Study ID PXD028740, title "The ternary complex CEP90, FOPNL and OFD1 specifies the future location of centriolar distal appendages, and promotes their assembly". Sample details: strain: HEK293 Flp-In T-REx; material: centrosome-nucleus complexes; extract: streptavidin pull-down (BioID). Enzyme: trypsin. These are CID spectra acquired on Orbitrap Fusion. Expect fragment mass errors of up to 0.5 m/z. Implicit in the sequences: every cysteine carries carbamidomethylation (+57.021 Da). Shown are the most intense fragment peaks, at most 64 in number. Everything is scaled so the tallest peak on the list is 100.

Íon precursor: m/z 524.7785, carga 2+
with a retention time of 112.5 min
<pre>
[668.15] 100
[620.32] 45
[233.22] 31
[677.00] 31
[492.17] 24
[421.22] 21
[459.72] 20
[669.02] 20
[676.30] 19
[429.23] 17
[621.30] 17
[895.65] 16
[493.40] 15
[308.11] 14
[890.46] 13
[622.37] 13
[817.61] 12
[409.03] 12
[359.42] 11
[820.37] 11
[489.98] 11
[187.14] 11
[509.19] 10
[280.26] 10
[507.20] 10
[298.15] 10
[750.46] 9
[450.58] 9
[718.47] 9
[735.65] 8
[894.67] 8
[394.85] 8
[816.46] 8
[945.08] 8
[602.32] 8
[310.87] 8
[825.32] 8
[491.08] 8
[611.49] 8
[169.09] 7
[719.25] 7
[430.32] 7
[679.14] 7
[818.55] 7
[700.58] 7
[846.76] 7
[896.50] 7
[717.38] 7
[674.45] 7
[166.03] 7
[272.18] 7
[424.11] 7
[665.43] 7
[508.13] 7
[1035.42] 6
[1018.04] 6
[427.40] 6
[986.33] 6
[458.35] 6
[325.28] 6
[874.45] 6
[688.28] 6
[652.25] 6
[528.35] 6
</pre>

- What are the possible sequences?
  CFLAQPVTL
P(correct): 99%

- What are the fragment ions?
  y2+ (233.22) | a2+ (280.26) | b2+ (308.11) | b3+ (421.22) | y4+ (429.23) | b4+ (492.17) | b5-H2O+ (602.32) | b5+ (620.32) | b5+ iso1 (621.30) | b6+ (717.38) | b7+ (816.46)

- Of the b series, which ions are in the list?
  b2, b3, b4, b5, b6 and b7.

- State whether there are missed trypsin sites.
  No, none.

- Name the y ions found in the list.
  y2 and y4.